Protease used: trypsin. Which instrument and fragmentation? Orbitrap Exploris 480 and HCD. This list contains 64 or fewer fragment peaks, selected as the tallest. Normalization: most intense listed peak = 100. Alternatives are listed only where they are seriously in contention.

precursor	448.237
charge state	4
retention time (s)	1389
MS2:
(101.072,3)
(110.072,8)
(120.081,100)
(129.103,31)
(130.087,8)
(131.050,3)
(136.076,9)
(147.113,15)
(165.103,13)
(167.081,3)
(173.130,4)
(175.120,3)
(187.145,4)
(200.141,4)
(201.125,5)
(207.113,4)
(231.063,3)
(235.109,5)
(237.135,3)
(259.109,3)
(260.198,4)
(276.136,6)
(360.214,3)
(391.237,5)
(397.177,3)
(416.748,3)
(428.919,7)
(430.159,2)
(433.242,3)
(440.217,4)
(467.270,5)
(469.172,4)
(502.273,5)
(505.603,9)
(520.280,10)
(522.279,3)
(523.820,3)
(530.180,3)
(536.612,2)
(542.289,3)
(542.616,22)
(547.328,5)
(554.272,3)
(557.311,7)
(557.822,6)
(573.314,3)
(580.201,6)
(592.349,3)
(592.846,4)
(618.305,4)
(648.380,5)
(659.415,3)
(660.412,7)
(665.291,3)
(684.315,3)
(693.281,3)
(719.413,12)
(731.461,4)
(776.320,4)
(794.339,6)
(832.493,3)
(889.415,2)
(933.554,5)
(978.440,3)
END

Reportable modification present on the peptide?
The answer is no.

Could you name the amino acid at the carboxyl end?
It is lysine (K).

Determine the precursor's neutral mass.
The neutral mass is 1788.919 Da, from (m/z − 1.00728) × 4.

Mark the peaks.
{"y1": 147.113, "y2": 260.198, "y3": 391.237, "y4": 520.280, "y5": 648.380, "y6": 719.413, "y6++": 360.214, "y7": 832.493, "y7++": 416.748, "y8": 933.554, "y8++": 467.270, "y9++": 523.820, "y10++": 592.349, "y11+++": 428.919, "y13+++": 505.603, "b2": 276.136, "y1-H2O": 129.103, "y1-NH3": 130.087, "y4-H2O": 502.273, "b2-NH3": 259.109, "int(AK)": 200.141, "int(DD)": 231.063, "int(DDTH)": 469.172, "imm. Q": 101.072, "imm. H": 110.072, "imm. F": 120.081, "y10++ M+1": 592.846}

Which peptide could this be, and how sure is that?
FQDDTHITIAKEMIK [almost certain]

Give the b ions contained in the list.
b2.

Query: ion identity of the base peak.
The signal at m/z 120.081 corresponds to imm. F, namely the immonium ion of phenylalanine.

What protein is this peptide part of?
Carbon monoxide dehydrogenase (SAMN02745219_00985, A0A1M6DNM0, Desulfofundulus thermosubterraneus), residues 474 to 488.

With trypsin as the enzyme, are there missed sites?
Yes, 1: after K11.